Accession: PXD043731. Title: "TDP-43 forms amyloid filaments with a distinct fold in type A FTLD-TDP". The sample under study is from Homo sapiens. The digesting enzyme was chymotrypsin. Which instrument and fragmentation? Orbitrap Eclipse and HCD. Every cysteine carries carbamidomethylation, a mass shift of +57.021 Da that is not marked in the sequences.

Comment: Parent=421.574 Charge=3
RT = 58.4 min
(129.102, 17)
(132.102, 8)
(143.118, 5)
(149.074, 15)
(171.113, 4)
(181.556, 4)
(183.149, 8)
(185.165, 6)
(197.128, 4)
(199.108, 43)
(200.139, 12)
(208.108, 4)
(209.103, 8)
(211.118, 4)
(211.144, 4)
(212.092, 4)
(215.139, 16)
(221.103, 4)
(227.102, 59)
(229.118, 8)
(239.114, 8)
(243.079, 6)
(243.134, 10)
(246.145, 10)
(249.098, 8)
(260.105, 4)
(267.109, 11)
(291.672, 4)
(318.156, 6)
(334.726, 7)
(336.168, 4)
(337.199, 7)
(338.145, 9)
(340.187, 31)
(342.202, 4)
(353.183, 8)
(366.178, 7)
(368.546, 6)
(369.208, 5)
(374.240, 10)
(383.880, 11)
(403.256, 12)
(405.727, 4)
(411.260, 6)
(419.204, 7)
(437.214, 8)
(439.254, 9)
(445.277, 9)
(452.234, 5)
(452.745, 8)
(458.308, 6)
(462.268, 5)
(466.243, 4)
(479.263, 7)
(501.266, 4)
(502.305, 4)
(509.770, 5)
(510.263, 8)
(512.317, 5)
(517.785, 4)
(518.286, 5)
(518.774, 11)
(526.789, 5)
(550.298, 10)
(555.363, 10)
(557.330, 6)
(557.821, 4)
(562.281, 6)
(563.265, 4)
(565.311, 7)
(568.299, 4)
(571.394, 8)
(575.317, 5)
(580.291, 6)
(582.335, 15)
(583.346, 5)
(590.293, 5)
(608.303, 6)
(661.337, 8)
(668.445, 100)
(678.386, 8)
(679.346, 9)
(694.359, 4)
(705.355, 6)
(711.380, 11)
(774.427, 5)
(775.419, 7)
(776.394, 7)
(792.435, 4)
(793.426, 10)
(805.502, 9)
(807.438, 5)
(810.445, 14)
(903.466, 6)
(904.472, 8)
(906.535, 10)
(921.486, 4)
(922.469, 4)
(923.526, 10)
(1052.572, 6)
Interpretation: LPELVEHAKNL (confidence 99%)
Molecular formula: C57H95N15O17
Calculated mass: 1261.7030 Da
Share of listed intensity explained: 30%
Source protein: Methylmalonate-semialdehyde/malonate-semialdehyde dehydrogenase [acylating], mitochondrial (ALDH6A1, Q02252)
Location: 333-343
Taxon: Homo sapiens
Observed mass: 1261.700 Da
Residues the ladder does not order: none
Marked peaks:
| m/z | ion |
|---|---|
| 132.102 | y1 |
| 183.149 | a2 |
| 211.144 | b2 |
| 229.118 | y2-NH3 |
| 246.145 | y2 |
| 291.672 | y5^2 |
| 337.199 | internal HAK |
| 338.145 | internal EHA |
| 340.187 | b3 |
| 342.202 | internal ELV |
| 366.178 | internal VEH |
| 374.240 | y3 |
| 383.880 | y10^3 |
| 405.727 | y7^2 |
| 437.214 | internal VEHA |
| 439.254 | internal PELV |
| 445.277 | y4 |
| 462.268 | y8^2 |
| 466.243 | internal EHAK |
| 479.263 | internal LVEH |
| 517.785 | y9-H2O^2 |
| 518.286 | y9-H2O^2 isotope |
| 526.789 | y9^2 |
| 565.311 | y5-NH3 |
| 568.299 | internal PELVE |
| 575.317 | y10^2 |
| 582.335 | y5 |
| 705.355 | internal PELVEH |
| 711.380 | y6 |
| 792.435 | y7-H2O |
| 793.426 | y7-NH3 |
| 810.445 | y7 |
| 923.526 | y8 |
| 1052.572 | y9 |